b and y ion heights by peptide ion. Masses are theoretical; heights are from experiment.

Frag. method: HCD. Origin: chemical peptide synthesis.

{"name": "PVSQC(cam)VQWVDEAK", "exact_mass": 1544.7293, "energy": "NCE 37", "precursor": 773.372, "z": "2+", "mzs": [147.113, 197.128, 218.150, 284.160, 347.193, 412.219, 462.219, 561.288, 572.250, 671.318, 747.367, 799.377, 875.426, 974.494, 985.456, 1134.525, 1349.615, 1448.684], "intensities": [0.72, 1.00, 0.76, 0.55, 0.31, 0.23, 0.90, 0.63, 0.25, 0.23, 0.78, 0.23, 0.33, 0.20, 0.06, 0.25, 0.28, 0.04], "assignment": ["y1", "b2", "y2", "b3", "y3", "b4", "y4", "y5", "b5", "b6", "y6", "b7", "y7", "y8", "b8", "y9", "y11", "y12"]}

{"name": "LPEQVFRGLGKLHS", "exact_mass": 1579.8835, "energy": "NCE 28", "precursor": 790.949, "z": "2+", "mzs": [211.144, 243.109, 356.193, 468.245, 541.309, 613.356, 621.359, 669.898, 685.881, 711.415, 734.407, 738.428, 870.483, 1014.584, 1040.589, 1097.610, 1113.653, 1225.705, 1241.711, 1338.789], "intensities": [0.07, 0.68, 0.19, 0.06, 0.04, 0.07, 0.05, 0.08, 0.04, 0.05, 0.45, 1.00, 0.09, 0.08, 0.09, 0.05, 0.07, 0.18, 0.06, 0.28], "assignment": ["b2", "y2", "y3", "b4", "y5", "b11 2+", "y11 2+", "b12 2+", "y12 2+", "y7", "y13 2+", "b13 2+", "b7", "y9", "b9", "b10", "y10", "b11", "y11", "b12"]}

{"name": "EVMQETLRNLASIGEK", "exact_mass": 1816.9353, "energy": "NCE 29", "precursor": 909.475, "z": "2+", "mzs": [147.113, 229.118, 276.155, 333.177, 446.261, 533.293, 551.271, 604.330, 607.814, 795.419, 831.457, 836.422, 844.954, 1101.536, 1214.620, 1285.657, 1330.733, 1372.689, 1458.791, 1485.773, 1542.794, 1671.837], "intensities": [0.46, 0.22, 0.23, 1.00, 0.33, 0.52, 0.17, 0.19, 0.11, 0.37, 0.14, 0.11, 0.15, 0.10, 0.15, 0.43, 0.10, 0.35, 0.23, 0.33, 0.19, 0.22], "assignment": ["y1", "b2", "y2", "y3", "y4", "y5", "b9 2+", "y6", "b10 2+", "y14 2+", "y8", "b15 2+", "y15 2+", "b9", "b10", "b11", "y12", "b12", "y13", "b13", "b14", "b15"]}